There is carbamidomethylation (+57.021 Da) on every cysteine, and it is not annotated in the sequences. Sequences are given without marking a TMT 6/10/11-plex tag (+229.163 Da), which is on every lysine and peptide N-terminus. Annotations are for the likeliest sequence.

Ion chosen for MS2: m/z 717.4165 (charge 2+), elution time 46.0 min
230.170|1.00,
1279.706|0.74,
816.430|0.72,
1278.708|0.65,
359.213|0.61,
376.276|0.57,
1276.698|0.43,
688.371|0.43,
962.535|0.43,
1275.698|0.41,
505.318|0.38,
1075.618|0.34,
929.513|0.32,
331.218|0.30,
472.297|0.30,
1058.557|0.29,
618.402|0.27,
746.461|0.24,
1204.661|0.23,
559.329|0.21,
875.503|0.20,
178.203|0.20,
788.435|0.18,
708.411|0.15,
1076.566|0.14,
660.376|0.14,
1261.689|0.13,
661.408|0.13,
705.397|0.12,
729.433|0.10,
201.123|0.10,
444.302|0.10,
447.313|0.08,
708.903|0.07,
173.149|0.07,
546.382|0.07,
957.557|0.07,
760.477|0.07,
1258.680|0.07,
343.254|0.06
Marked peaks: y1 +K at 376.276, y2 +E at 505.318, y3 +I at 618.402, y4 +Q at 746.461, y5 +E at 875.503, y6 +S at 962.535, y7 +L at 1075.618, b1 +E at 359.213, b2 +L at 472.297, b3 +S at 559.329, b4 +E at 688.371, b5 +Q at 816.430, b6 +I at 929.513, b7 +E at 1058.557, y4-17 at 729.433, a1 at 331.218, a2 at 444.302, a4 at 660.376, a5 at 788.435, prec-18^2 at 708.411, prec-17^2 at 708.903, internal LS at 201.123, tag ion at 230.170
Call: ELSEQIEK, very high
Precursor mass error: +0.4 ppm
Intensity explained: 67%
Bond coverage: 7 of 7
Protein: Ezrin (Ezr, P26040)
Order not shown by the fragments: none

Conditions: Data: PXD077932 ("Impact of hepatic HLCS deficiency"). organism=Mus musculus. Sample details: run type: fraction series; material: liver; genotype: Hlcs floxed; time: 24 h fasted; tmt mix: eGFP-injected control and iCre-injected Hlcs liver knockout; fraction: 17. The digest was prepared with trypsin. Spectra were recorded on Orbitrap Fusion Lumos using HCD fragmentation.